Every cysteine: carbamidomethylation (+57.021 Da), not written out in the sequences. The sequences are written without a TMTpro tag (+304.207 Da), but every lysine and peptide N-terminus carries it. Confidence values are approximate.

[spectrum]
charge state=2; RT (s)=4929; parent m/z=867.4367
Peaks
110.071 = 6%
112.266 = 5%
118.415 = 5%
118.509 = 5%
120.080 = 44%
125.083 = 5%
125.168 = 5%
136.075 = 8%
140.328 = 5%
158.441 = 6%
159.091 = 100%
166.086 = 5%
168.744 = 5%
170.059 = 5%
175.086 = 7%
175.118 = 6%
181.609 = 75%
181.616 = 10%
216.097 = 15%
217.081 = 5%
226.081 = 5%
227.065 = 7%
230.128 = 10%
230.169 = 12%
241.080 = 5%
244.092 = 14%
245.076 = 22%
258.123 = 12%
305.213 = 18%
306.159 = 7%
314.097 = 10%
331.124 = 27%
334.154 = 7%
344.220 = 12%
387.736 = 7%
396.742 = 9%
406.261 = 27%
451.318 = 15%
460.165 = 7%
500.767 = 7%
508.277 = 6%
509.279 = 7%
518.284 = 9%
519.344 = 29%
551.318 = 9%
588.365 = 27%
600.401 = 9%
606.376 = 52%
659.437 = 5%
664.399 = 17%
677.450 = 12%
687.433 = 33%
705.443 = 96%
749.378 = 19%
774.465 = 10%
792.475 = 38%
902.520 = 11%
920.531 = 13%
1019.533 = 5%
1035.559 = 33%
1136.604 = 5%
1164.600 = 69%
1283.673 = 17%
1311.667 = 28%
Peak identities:
y1+ 166.086
b1+ 406.261
b2+ 519.344
b3+ 606.376
b4+ 705.443
b5+ 792.475
b6+ 920.531
b7+ 1035.559
b8+ 1164.600
b9+ 1311.667
b3-H2O+ 588.365
b4-H2O+ 687.433
b5-H2O+ 774.465
b6-H2O+ 902.520
a4+ 677.450
a8+ 1136.604
a9+ 1283.673
internal SQ 216.097
internal DE-CO 217.081
internal DE-H2O 227.065
internal WA-CO 230.128
internal QD 244.092
internal DE 245.076
internal WA 258.123
internal FW-CO 306.159
internal SQD 331.124
internal FW 334.154
internal SQDE 460.165
immonium F 120.080
immonium W 159.091
cleaved tag 305.213
Candidate sequences:
1. TLSVSQDEFWAF	0.99
Modifications: only the fixed ones
Error: -2.6 ppm
Explained intensity: 71%
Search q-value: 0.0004
Protein: Lysosomal acid lipase/cholesteryl ester hydrolase (LIPA, P38571)
Residues: 131-142
Species: Homo sapiens
Termini: one end was not made by the enzyme
Stretches of unproven order: W10-A11

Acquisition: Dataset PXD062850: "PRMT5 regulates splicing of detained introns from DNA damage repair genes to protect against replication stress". Species sampled: Homo sapiens. Sample conditions: material: Merkel cell carcinoma cells. Protein digestion was performed with trypsin. The measurements used Orbitrap Eclipse as the mass spectrometer and HCD for fragmentation.